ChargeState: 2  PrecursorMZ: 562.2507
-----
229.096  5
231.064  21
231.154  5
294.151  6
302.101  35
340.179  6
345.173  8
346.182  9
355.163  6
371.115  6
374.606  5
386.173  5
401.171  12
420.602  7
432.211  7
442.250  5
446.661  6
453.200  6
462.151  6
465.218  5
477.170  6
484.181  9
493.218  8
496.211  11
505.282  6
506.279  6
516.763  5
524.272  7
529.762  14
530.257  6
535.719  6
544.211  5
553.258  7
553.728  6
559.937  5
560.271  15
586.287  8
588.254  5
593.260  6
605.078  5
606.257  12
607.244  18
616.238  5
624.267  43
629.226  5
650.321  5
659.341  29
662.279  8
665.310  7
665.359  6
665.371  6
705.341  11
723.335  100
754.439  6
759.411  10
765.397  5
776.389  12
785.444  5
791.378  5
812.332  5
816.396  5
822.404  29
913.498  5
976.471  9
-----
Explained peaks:
* 723.335 = y6
* 624.267 = y5
* 302.101 = b3
* 659.341 = y6-64
* 822.404 = y7
* 231.064 = b2
* 607.244 = y5-17
* 560.271 = y5-64
* 401.171 = b4
* 606.257 = y5-18
* 705.341 = y6-18
* 496.211 = y4
* 432.211 = y4-64
* 553.258 = p-18^2
* 530.257 = p-64^2
* 294.151 = y2
* 812.332 = b8-18
First choice: DDAVVQSDM[Oxidation]K (99%)
Modified residues: oxidation on M9
Chemical formula: C44H74N12O20S
Monoisotopic mass: 1122.4863 Da
Bond coverage: 6 of 9
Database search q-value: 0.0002
From protein: Heat shock cognate 71 kDa protein (HSPA8, P11142)
Protein's organism: Homo sapiens
Order not fixed by the main ion series: S7-D8, M9-K10

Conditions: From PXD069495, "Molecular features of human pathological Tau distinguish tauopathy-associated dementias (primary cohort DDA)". The biological material was derived from Homo sapiens. Recorded for this sample: material: cerebral cortex; clinical group: Alzheimer disease; extract: sarkosyl-insoluble fraction. Proteins were proteolysed with trypsin. Tandem mass spectra were obtained on timsTOF Pro.